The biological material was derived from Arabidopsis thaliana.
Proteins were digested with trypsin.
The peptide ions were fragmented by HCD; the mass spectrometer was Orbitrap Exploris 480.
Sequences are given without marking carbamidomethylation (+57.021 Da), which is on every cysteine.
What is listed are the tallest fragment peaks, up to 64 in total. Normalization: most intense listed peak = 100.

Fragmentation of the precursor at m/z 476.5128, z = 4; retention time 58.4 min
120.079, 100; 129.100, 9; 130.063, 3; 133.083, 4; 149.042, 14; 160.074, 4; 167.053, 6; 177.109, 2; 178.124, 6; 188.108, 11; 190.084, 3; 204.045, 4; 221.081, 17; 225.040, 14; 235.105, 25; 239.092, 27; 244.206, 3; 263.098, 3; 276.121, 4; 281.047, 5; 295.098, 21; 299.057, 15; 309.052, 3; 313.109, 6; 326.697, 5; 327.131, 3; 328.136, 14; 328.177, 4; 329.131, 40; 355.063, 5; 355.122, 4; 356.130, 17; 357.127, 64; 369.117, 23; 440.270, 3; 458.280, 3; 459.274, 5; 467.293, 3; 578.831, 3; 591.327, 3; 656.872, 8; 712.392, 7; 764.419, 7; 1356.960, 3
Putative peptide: DFLSQGVRPSALKKDEL, probable
PTMs: none; Elemental formula: C84H139N23O27; Calculated monoisotopic mass: 1902.0211 Da; Precursor error: +0.5 ppm; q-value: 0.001; Precursor neutral mass: 1902.022 Da; Order not fixed by the main ion series: D1-F2, S4-Q5, G6-V7, R8-L17
Identified fragments: {"y10^2": 578.831, "y12^2 +GV": 656.872, "y14^2 +SQ": 764.419, "b2 +DF": 263.098, "y13-NH3^2": 712.392, "a2": 235.105, "imm. F": 120.079}